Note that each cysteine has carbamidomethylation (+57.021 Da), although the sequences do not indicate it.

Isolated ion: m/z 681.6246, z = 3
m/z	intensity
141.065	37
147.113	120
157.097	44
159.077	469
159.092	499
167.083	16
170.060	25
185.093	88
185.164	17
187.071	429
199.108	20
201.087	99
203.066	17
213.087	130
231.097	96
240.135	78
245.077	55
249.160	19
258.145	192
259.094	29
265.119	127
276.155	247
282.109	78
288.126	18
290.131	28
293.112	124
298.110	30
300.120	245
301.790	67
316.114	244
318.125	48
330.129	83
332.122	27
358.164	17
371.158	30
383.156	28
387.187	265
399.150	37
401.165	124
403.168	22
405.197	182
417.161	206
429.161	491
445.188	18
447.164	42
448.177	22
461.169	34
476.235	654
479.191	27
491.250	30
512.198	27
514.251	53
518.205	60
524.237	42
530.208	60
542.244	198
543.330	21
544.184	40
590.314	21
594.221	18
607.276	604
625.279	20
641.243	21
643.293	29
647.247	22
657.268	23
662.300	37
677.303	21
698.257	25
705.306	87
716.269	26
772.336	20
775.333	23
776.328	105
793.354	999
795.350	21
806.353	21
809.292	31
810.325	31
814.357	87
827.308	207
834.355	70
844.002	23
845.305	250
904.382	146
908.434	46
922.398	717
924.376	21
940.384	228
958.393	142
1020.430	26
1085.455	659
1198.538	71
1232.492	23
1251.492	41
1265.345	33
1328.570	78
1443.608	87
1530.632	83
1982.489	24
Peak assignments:
147.113,y1
157.097,int PS-CO
159.077,a2
159.092,imm(W)
167.083,int PS-H2O
185.093,int PS
187.071,b2
199.108,int TP
201.087,int AE
203.066,int SD
213.087,int ET-H2O
231.097,int ET
245.077,int DE
258.145,y2-H2O
259.094,int EE
265.119,int YE-CO
276.155,y2
282.109,int PSD-H2O
290.131,int WM-CO
293.112,int YE
300.120,int PSD
316.114,b3
318.125,int WM
330.129,int AEE
387.187,y3-H2O
399.150,b4-H2O
401.165,int TPSD
405.197,y3
417.161,b4
429.161,int PSDE
461.169,int MAEE
476.235,y4
479.191,int YEW
518.205,int EWMA
542.244,int PSDEL
607.276,y5
698.257,b7-H2O
705.306,int PSDELY
716.269,b7
776.328,y6-NH3
793.354,y6
827.308,b8-H2O
845.305,b8
904.382,y7-H2O
922.398,y7
940.384,b9-H2O
958.393,b9
1085.455,y8
1198.538,y9
1232.492,b11-H2O
Top hit: DAETPSDELYEWMAEEK (confidence 0.99)
PTMs: none
Molecular formula: C88H127N19O35S
Calculated monoisotopic mass: 2041.8463 Da
Intensity explained: 85%
Cleavages seen: 13 of 16
Organism: Sordaria macrospora

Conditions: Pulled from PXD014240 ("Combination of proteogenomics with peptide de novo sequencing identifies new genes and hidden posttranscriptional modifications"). Species of origin: Sordaria macrospora. The sample: strain: R19027 (wild type); genotype: wild type; genome: PRJNA391581; material: mycelium; time: 7 days; medium: BMM liquid medium; method: trypsin digestion, pH 8. The sample was digested using trypsin.